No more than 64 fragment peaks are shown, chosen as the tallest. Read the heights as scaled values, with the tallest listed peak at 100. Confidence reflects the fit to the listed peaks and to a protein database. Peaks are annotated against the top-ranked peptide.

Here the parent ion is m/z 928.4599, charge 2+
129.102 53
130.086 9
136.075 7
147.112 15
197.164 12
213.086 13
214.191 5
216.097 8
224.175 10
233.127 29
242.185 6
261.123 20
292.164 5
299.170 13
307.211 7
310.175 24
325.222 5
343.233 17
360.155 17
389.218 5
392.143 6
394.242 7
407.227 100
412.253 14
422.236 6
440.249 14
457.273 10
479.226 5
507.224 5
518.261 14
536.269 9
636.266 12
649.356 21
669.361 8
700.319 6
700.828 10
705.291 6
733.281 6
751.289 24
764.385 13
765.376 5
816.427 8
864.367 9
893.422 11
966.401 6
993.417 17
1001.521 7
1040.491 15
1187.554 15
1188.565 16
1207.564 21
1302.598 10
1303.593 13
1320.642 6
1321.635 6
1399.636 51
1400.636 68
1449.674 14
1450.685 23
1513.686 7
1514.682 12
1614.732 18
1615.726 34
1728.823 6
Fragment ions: 147.112 y1; 310.175 y2; 407.227 y3; 536.269 y4; 649.356 y5; 764.385 y6; 893.422 y7; 1040.491 y8; 1187.554 y9; 1302.598 y10; 1399.636 y11; 700.319 y11 2+; 1513.686 y12; 1614.732 y13; 242.185 b2; 343.233 b3; 457.273 b4; 669.361 b6; 816.427 b7; 1207.564 b10; 1320.642 b11; 1449.674 b12; 129.102 y1-H2O; 130.086 y1-NH3; 292.164 y2-H2O; 389.218 y3-H2O; 518.261 y4-H2O; 224.175 b2-H2O; 325.222 b3-H2O; 440.249 b4-NH3; 214.191 a2; 213.086 PD internal; 216.097 TN internal; 233.127 PY-CO internal; 261.123 PY internal; 360.155 PDF internal; 392.143 FED internal; 507.224 PDFF internal; 636.266 PDFFE internal; 751.289 PDFFED internal; 136.075 imm Y; 1188.565 y9 13C; 1303.593 y10 13C; 1321.635 b11 13C; 1400.636 y11 13C; 1450.685 b12 13C; 1514.682 y12 13C; 1615.726 y13 13C
Best candidate: KITNPDFFEDLEPYK
Confidence: 0.99
Competing matches: nothing close
Error: +0.7 ppm; Matched intensity: 86%; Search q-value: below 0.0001; From protein: CANX (MEDL_52461, A0A8S3U3S3); Location: 414-428; Neutral mass: 1854.905 Da

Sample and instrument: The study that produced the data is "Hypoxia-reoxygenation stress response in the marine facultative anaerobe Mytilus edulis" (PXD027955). Species of origin: Mytilus edulis. Recorded for this sample: material: digestive gland mitochondria; extract: phosphoprotein enrichment; treatment: hypoxia-reoxygenation (10 min anoxia, 15 min reoxygenation). Proteins were cut into peptides with trypsin. What were the spectra measured on? Q Exactive.